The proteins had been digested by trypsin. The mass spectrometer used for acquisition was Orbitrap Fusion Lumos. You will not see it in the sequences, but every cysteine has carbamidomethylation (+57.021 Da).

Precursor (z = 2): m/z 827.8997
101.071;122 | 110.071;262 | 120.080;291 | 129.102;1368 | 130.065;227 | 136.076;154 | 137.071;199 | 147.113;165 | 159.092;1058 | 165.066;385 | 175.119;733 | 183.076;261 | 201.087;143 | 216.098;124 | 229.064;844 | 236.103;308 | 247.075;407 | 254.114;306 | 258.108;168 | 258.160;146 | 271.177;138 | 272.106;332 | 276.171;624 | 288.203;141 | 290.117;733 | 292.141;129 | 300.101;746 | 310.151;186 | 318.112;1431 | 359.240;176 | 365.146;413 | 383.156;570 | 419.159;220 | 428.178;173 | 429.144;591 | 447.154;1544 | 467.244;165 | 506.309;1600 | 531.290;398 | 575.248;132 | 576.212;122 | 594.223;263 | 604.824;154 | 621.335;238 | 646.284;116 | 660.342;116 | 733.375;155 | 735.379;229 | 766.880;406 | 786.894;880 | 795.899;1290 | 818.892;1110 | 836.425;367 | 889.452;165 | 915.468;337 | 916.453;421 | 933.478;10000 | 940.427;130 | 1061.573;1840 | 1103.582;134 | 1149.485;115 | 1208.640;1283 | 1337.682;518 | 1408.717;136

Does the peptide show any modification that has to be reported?
Yes, list acetylation on the N-terminus and oxidation on M1.

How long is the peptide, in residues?
Number of residues: 14.

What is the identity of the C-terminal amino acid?
Arginine [R].

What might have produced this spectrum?
[+42.0106]-M[+15.9949]GAEFKPTNDFALR
How sure: 0.90

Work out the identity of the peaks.
120.08 is imm. F, 175.12 is y1, 183.08 is b2-CH4SO, 201.09 is int(AE), 216.10 is int(TN), 229.06 is b2-H2O, 247.08 is b2, 254.11 is b3-CH4SO, 258.11 is int(GAE), 271.18 is y2-NH3, 276.17 is int(FK), 288.20 is y2, 290.12 is a3, 300.10 is b3-H2O, 318.11 is b3, 359.24 is y3, 383.16 is b4-CH4SO, 419.16 is a4, 428.18 is int(PTND), 429.14 is b4-H2O, 447.15 is b4, 467.24 is y8++, 506.31 is y4, 531.29 is y9++, 575.25 is b10++, 576.21 is b5-H2O, 594.22 is b5, 604.82 is y10++, 621.34 is y5, 646.28 is int(PTNDFA), 660.34 is y11-H2O++, 733.38 is y13++, 735.38 is y6, 795.90 is p-CH4SO++, 818.89 is p-H2O++, 836.43 is y7, 915.47 is y8-H2O, 916.45 is y8-NH3, 933.48 is y8, 1061.57 is y9, 1149.49 is b10, 1208.64 is y10, 1337.68 is y11, 1408.72 is y12

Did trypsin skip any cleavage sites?
No site was missed.

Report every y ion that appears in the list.
y1, y2, y3, y4, y5, y6, y7, y8, y9, y10, y11, y12 and y13.

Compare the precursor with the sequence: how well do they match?
Compared with the calculated m/z (827.8983), the error amounts to +1.7 ppm.

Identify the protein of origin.
Hemin receptor (CTM53_00270, A0AAJ3VD80), residues 415 to 428.